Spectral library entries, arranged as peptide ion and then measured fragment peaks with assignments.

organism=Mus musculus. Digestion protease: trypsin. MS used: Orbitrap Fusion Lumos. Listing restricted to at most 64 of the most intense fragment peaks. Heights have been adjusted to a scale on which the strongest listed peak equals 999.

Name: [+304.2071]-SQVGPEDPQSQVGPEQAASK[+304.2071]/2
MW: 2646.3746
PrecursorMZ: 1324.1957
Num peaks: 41
136.106 35
139.551 40
140.251 35
146.516 43
152.579 42
178.298 75
180.255 42
230.169 94
282.888 47
305.213 83 cleaved tag
310.115 47
392.245 117 b(1)
439.062 48
441.207 59 internal PQSQ
451.320 138 y(1)
502.293 63 b(2)-H2O
520.305 372 b(2)
538.352 337 y(2)
591.378 174 a(3)
609.387 245 y(3)
619.372 508 b(3)
676.395 239 b(4)
680.423 144 y(4)
683.521 59
808.486 134 y(5)
880.344 56
902.487 139 b(6)
1017.516 999 b(7)
1034.577 248 y(7)
1091.599 724 y(8)
1149.138 50
1159.536 57
1190.666 180 y(9)
1242.637 118 b(9)
1315.683 101 p-NH3 2+
1329.654 66 b(10)
1405.758 90 y(11)
1457.728 103 b(11)
1556.786 141 b(12)
1613.823 76 b(13)
1630.871 393 y(13)
Certainty: 0.99

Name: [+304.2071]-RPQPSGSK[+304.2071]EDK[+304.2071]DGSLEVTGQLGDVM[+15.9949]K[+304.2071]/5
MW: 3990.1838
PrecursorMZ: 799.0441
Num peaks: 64
166.085 39
186.086 44 internal GQ
233.179 46
272.123 38 internal GDV
286.138 64 internal LGD
305.213 119 cleaved tag
357.211 37
388.287 108
435.238 37 y(5) 2+
451.318 751 y(1)
459.331 119
461.311 67 b(1)
506.324 46
534.355 690 y(2)-CH4SO
598.353 999 y(2)
633.423 216 y(3)-CH4SO
697.421 344 y(3)
767.914 50
787.460 36
805.471 349 y(5)-CH4SO
812.448 154 y(4)
851.459 46 y(5)-H2O
875.149 38
908.161 40
918.555 97 y(6)-CH4SO
982.552 180 y(6)
1003.547 65
1003.882 372 b(20) 3+
1060.584 42 b(22) 3+
1312.221 37
1561.861 82 b(21) 2+
1597.832 208
1690.932 263 b(10)
2238.255 163 b(12)
2382.316 36 b(14)
2396.376 190
2464.304 43
2495.390 82 b(15)
2596.427 50 a(16)
2606.390 475
2624.438 528 b(16)
2696.506 45
2723.503 348 b(17)
2744.487 39
2780.526 50
2806.541 109 b(18)-H2O
2824.548 249 b(18)
2849.502 94
2863.552 64 b(19)-H2O
2881.578 373 b(19)
2898.600 362
2981.637 377 a(20)
3009.634 477 b(20)
3078.701 47
3095.717 45
3106.706 49
3122.698 136 b(21)
3134.625 76
3179.742 92 b(22)
3277.748 116 b(23)-NH3
3294.764 659 b(23)
3366.842 61
3394.833 87
3910.167 37
Certainty: 0.99

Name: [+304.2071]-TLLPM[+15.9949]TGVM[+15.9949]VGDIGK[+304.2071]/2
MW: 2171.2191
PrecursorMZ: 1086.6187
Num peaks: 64
175.119 34
176.158 38
179.417 29
185.240 29
230.170 115
232.140 40
233.181 29
248.979 29
272.195 31
305.214 118 cleaved tag
306.170 32
307.570 35
321.076 37
322.238 33
362.235 38
378.267 49 a(1)
406.262 402 b(1)
420.240 42
438.235 41
451.319 137 y(1)
491.351 106 a(2)
501.335 130 b(2)-H2O
502.232 49 internal PM[+15.9949]TGV
508.341 326 y(2)
519.346 739 b(2)
585.269 46
585.954 34
604.435 233 a(3)
606.061 36
617.359 39
621.425 232 y(3)
632.430 999 b(3)
645.350 69
726.199 33
736.451 78 y(4)
750.359 72
758.432 77
793.472 239 y(5)
849.480 37
892.541 134 y(6)
921.503 54
923.374 63
975.578 159 y(7)-CH4SO
997.420 214
1039.569 42 y(7)
1069.651 50 b(8)-CH4SO
1131.672 72 y(9)-CH4SO
1195.672 70 y(9)
1232.710 75 y(10)-CH4SO
1258.691 48
1296.713 52 y(10)
1315.747 51
1341.515 41
1412.803 314
1432.639 42
1476.797 188 y(12)-CH4SO
1540.808 45 y(12)
1887.103 41
1890.095 58
1935.129 42
1947.096 37
1953.094 44
2044.224 112
2108.222 108
Certainty: 0.99

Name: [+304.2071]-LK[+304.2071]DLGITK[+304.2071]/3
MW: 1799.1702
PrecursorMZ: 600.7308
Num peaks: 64
110.071 346
120.081 103
173.149 86
175.119 87
179.169 56
230.170 757
233.180 266
305.214 515 cleaved tag
323.225 341
388.288 226
390.304 140 a(1)
404.283 61
418.299 355 b(1)
440.283 60
451.320 942 y(1)
452.284 114
454.212 171
480.271 56
502.337 119
538.352 93
552.368 509 y(2)
564.405 204
567.296 134
580.364 86
592.372 108
611.415 82
635.441 183
638.333 281
651.438 99
665.452 113 y(3)
722.474 354 y(4)
725.412 55
751.417 284
805.497 82
820.024 184
823.624 66
835.555 393 y(5)
850.600 63 b(2)
897.514 71
922.587 62
950.584 149 y(6)
965.629 682 b(3)
972.575 78
1040.604 298
1044.608 372
1078.713 131 b(4)
1091.689 72
1135.732 310 b(5)
1222.742 59
1248.816 190 b(6)
1336.839 66
1349.844 64
1407.876 56
1413.890 76
1461.901 54
1462.883 93
1468.922 64
1477.900 96
1478.908 275
1496.978 173
1509.912 67
1518.936 56
1569.008 122
1640.044 999
Certainty: 0.99

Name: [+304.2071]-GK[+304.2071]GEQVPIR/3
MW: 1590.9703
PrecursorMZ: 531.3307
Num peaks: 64
110.071 75
175.119 370 y(1)
179.170 23
183.149 82
230.170 187
232.140 46
232.177 37
233.180 87
265.685 22
271.176 32 y(2)-NH3
301.203 28
305.214 106 cleaved tag
315.201 23
321.210 36
323.225 118
325.224 24
362.236 33 b(1)
368.229 214 y(3)-NH3
385.256 240 y(3)
388.288 42
418.297 47
421.281 57
451.320 67
476.807 27
484.324 40 y(4)
508.342 43
540.836 67
589.364 36
595.359 25 y(5)-NH3
612.382 142 y(5)
673.402 25
695.438 27
715.924 489
718.356 25
741.430 24 y(6)
794.538 39 b(2)
798.445 71 y(7)
887.454 23
948.518 27
980.602 128 b(4)
1047.594 45
1108.660 308 b(5)
1179.735 129 a(6)
1198.670 24
1205.688 31
1207.729 302 b(6)
1252.680 31
1258.694 24
1259.699 52
1269.704 260
1271.702 463
1277.723 404
1281.740 542
1287.771 65
1297.699 27
1298.703 67
1304.779 36 b(7)
1305.722 102
1309.732 92
1359.803 43
1362.816 111
1413.820 56
1431.842 999
1460.837 47
Certainty: 0.99

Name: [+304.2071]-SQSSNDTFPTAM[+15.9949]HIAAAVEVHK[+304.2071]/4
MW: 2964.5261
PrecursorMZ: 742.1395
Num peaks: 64
110.071 288 H immonium
120.080 467 F immonium
181.097 50
230.077 59 internal ND
230.170 95
252.134 56
305.214 127 cleaved tag
376.287 46
388.288 84
392.245 109 b(1)
417.179 67 internal PTAM[+15.9949]
451.319 668 y(1)
519.346 46
520.304 310 b(2)
554.238 75 internal PTAM[+15.9949]H
588.378 999 y(2)
589.324 52 b(3)-H2O
593.330 56
598.999 74 y(14) 3+
603.323 87
607.336 291 b(3)
666.371 45 a(4)
667.321 60 internal PTAM[+15.9949]HI
676.356 112 b(4)-H2O
687.446 302 y(3)
694.368 163 b(4)
698.298 57
738.360 61
745.395 50
808.410 141 b(5)
816.489 148 y(4)
832.544 54
880.436 44
889.491 76
915.556 108 y(5)
923.437 515 b(6)
940.028 60
980.483 81
986.594 176 y(6)
988.464 45
1006.473 370 b(7)-H2O
1024.484 630 b(7)
1057.630 189 y(7)
1127.534 46
1128.667 451 y(8)
1143.562 108 a(8)
1153.541 134 b(8)-H2O
1158.580 60
1171.553 347 b(8)
1241.751 163 y(9)
1255.631 74
1323.793 47
1378.809 238 y(10)
1461.849 56 y(11)-CH4SO
1483.921 831
1525.843 56 y(11)
1597.886 45
1697.932 53 y(13)
1730.985 342 y(14)-CH4SO
1794.980 264 y(14)
1916.950 45
1943.053 50
1979.935 49 b(16)
2279.094 56 b(19)
Certainty: 0.99